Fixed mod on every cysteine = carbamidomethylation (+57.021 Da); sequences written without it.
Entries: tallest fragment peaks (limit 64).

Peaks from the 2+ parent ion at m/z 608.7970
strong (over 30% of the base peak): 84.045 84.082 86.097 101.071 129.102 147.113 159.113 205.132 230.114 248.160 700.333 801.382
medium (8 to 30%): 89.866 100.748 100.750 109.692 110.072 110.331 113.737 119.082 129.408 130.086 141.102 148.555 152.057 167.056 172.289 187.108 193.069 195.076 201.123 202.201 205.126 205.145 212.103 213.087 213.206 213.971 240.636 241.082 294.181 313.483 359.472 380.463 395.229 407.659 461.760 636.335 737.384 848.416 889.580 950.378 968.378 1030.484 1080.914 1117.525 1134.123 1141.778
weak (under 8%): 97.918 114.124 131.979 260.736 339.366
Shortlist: {"VSTQTSM[+15.9949]ATFK": "99%"}
Modified residues: oxidation on M7; Formula: C51H85N13O19S; Mass error: -0.9 ppm; Bond coverage: 7 of 10; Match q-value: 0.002; Observed mass: 1215.579 Da; Order not fixed by the main ion series: T3-Q4, S6-A8
Peak labels:
84.045,Imm-Q-17
84.082,Imm-K-17
101.071,Imm-Q
129.102,y1-18
130.086,y1-17
147.113,y1
159.113,a2
187.108,b2
294.181,y2
395.229,y3
636.335,y6-64
700.333,y6
737.384,y7-64
801.382,y7
1030.484,y9
1117.525,y10

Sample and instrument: Proteolysis: trypsin. The experiment used Q Exactive as its mass spectrometer.